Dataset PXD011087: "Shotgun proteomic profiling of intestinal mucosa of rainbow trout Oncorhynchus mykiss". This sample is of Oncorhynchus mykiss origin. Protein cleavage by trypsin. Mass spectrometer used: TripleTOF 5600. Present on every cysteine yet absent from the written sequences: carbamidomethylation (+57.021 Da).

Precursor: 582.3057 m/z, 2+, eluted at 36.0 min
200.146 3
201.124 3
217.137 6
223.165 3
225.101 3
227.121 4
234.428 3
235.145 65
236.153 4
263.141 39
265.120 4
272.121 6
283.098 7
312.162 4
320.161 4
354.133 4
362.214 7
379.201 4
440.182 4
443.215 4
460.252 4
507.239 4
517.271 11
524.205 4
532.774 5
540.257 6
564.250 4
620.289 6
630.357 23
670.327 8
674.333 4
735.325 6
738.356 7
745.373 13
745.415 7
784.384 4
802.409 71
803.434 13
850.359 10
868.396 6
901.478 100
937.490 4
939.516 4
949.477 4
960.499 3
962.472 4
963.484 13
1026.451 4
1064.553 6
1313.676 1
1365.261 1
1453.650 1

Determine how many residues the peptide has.
A total of 12 residues.

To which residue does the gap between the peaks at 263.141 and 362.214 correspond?
They sit 99.073 apart, and that matches valine (V) (residue mass 99.068).

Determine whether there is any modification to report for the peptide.
None to report.

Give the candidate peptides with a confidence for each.
  VYVGDLGNGAAK [99%]

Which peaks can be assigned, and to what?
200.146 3 unknown
201.124 3 y2-NH3+
217.137 6 unknown
223.165 3 unknown
225.101 3 unknown
227.121 4 unknown
234.428 3 unknown
235.145 65 a2+
236.153 4 unknown
263.141 39 b2+
265.120 4 unknown
272.121 6 unknown
283.098 7 unknown
312.162 4 unknown
320.161 4 YVG internal
354.133 4 unknown
362.214 7 b3+
379.201 4 unknown
440.182 4 unknown
443.215 4 unknown
460.252 4 y5+
507.239 4 unknown
517.271 11 y6+
524.205 4 unknown
532.774 5 y11++
540.257 6 unknown
564.250 4 unknown
620.289 6 unknown
630.357 23 y7+
670.327 8 unknown
674.333 4 unknown
735.325 6 unknown
738.356 7 unknown
745.373 13 y8+
745.415 7 unknown
784.384 4 y9-H2O+
802.409 71 y9+
803.434 13 unknown
850.359 10 unknown
868.396 6 unknown
901.478 100 y10+
937.490 4 unknown
939.516 4 unknown
949.477 4 unknown
960.499 3 unknown
962.472 4 unknown
963.484 13 unknown
1026.451 4 unknown
1064.553 6 y11+
1313.676 1 unknown
1365.261 1 unknown
1453.650 1 unknown

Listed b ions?
b2 and b3.